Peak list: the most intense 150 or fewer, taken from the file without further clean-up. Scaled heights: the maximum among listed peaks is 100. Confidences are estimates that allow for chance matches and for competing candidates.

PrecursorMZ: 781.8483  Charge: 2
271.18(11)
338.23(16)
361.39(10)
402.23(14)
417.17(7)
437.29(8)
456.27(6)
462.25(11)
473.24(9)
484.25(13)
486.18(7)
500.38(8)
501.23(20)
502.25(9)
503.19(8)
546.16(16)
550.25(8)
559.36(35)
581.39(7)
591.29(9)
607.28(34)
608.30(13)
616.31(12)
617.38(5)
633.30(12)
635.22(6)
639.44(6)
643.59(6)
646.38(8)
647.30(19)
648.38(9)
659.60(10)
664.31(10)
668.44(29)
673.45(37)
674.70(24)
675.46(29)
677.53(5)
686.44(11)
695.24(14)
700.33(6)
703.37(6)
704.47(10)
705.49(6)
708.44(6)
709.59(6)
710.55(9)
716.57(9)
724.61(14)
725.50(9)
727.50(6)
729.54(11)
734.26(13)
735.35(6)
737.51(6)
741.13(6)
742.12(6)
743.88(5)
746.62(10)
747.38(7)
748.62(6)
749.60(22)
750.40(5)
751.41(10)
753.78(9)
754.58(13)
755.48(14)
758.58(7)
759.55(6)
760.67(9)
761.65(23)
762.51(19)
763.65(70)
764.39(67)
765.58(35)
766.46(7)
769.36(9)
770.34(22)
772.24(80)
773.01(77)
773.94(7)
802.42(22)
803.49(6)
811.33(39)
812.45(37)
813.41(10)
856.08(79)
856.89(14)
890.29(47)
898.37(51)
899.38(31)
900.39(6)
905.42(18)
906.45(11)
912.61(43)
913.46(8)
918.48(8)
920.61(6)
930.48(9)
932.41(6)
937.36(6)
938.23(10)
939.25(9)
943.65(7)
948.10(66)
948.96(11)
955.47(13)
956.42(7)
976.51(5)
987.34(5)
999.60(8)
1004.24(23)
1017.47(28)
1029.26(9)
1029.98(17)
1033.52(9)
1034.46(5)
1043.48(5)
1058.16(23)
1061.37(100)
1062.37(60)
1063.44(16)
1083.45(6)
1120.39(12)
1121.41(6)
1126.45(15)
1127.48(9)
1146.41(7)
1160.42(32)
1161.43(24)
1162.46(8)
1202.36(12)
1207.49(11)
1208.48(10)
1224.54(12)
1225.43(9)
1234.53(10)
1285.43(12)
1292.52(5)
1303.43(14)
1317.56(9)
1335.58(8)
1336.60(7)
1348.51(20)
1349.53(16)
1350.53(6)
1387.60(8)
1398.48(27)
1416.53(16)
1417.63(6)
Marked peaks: 361.39 y3 | 462.25 y4 | 559.36 y5 | 673.45 y6 | 802.42 y7 | 930.48 y8 | 1017.47 y9 | 1146.41 y10 | 417.17 b3 | 546.16 b4 | 633.30 b5 | 890.29 b7 | 1004.24 b8 | 1202.36 b10 | 1303.43 b11 | 1416.53 b12 | 271.18 b2-17 | 616.31 b5-17 | 987.34 b8-17 | 1083.45 b9-18 | 1285.43 b11-18 | 1398.48 b12-18 | 617.38 b5-17 iso1 | 803.49 y7 iso1 | 1417.63 b12 iso1
Likeliest peptide: [Acetyl]-MNEESQENPTTLK (0.90); alternatively NVGMVYSGM[Oxidation]GPDYR isolated at M+1 (0.05)
Different peptides fit this precursor.
Modified residues: acetylation on the N-terminus
Formula: C63H103N17O27S
Error: -7.0 ppm
Cleavages seen: 10 of 12
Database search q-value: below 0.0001
Observed mass: 1561.682 Da

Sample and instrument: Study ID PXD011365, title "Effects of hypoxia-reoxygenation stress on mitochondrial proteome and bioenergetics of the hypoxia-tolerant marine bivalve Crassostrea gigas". Species sampled: Magallana gigas. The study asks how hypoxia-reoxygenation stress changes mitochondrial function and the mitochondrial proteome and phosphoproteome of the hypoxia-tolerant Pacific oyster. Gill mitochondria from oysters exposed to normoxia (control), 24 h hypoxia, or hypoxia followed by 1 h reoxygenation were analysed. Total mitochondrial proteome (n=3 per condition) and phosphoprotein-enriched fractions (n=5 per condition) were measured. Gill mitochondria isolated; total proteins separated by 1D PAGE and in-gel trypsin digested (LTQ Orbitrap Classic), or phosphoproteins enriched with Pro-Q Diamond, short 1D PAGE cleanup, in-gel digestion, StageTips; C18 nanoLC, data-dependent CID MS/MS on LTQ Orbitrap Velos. The peptides result from digestion with trypsin. Fragment m/z values are accurate only to about 0.5.